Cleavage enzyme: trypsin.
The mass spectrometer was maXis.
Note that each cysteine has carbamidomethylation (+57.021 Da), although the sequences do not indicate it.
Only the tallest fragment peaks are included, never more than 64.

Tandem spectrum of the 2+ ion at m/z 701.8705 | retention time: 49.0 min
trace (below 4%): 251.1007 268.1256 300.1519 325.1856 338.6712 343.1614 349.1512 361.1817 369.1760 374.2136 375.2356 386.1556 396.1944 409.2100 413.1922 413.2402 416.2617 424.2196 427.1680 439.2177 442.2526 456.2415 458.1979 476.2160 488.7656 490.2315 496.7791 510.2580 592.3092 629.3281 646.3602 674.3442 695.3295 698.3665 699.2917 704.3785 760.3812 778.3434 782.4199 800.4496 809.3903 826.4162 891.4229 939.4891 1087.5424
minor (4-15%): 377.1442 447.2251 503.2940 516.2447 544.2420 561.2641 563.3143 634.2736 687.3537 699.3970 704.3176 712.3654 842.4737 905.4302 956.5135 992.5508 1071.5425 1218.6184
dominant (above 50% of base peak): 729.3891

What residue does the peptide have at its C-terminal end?
R (arginine).

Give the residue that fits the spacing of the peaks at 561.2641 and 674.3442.
Measured gap 113.0801 versus residue mass 113.0841: a match to leucine or isoleucine (L/I).

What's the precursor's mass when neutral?
Subtract 1.00728 from the m/z and multiply the result by 2: 1401.726 Da.

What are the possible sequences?
LAFDNLPESIQR (0.99)

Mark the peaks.
| m/z | ion |
|---|---|
| 729.3891 | y6 |
| 956.5135 | y8 |
| 1071.5425 | y9 |
| 503.2940 | y4 |
| 561.2641 | b5 |
| 377.1442 | int FDN |
| 842.4737 | y7 |
| 544.2420 | b5-NH3 |
| 447.2251 | b4 |
| 712.3654 | y6-NH3 |
| 1218.6184 | y10 |
| 674.3442 | b6 |
| 416.2617 | y3 |
| 325.1856 | int NLP |
| 939.4891 | y8-NH3 |
| 490.2315 | int FDNL |
| 343.1614 | int DNL |
| 646.3602 | a6 |